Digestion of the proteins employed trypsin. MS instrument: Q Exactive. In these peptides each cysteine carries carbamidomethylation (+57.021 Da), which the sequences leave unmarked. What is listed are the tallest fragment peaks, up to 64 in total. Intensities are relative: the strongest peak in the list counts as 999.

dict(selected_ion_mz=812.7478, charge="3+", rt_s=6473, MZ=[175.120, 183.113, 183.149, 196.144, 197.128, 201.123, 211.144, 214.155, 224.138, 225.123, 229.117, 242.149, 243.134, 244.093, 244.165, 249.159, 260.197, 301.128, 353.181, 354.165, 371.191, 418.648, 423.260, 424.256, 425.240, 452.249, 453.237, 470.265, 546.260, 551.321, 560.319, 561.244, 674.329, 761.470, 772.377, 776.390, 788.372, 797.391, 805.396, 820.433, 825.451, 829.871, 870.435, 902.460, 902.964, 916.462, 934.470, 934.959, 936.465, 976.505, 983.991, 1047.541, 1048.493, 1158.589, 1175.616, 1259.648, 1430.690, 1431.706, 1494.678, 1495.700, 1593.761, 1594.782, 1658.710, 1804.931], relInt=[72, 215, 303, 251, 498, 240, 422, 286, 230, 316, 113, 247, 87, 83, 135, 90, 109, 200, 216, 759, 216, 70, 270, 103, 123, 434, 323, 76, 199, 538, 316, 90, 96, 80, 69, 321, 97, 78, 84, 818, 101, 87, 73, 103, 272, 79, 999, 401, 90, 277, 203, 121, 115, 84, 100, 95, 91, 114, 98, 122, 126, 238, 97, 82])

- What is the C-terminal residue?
  Lysine (K)

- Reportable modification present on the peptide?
  Yes, specifically oxidation on M11.

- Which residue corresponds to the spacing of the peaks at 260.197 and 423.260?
  The observed gap, 163.063, agrees with the residue mass of tyrosine (Y), 163.063.

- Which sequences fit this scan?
  QLEVVPLYGDM(ox)QINPYHYIK, probability 0.99

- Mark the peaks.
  {"934.470": "y7", "820.433": "y6", "354.165": "b3-NH3", "551.321": "b5-H2O", "197.128": "internal VP", "452.249": "b4-H2O", "211.144": "internal PL", "453.237": "b4-NH3", "225.123": "b2-NH3", "560.319": "y4", "183.149": "internal PL-CO", "214.155": "a2", "423.260": "y3", "242.149": "b2", "201.123": "internal EV-CO", "224.138": "b2-H2O", "371.191": "b3", "353.181": "b3-H2O", "983.991": "y16++", "301.128": "internal YH", "1593.761": "y13-CH4SO", "425.240": "internal EVVP", "229.117": "internal EV", "260.197": "y2", "1175.616": "y9", "674.329": "internal PYHYI", "561.244": "internal PYHY", "243.134": "internal LE", "1158.589": "y9-NH3", "470.265": "b4"}

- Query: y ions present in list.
  y2, y3, y4, y6, y7, y9 and y16.

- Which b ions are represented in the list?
  b2, b3 and b4.

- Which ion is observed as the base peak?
  Peak at m/z 934.470, assigned y7: the last 7 residues (NPYHYIK), charge 1+.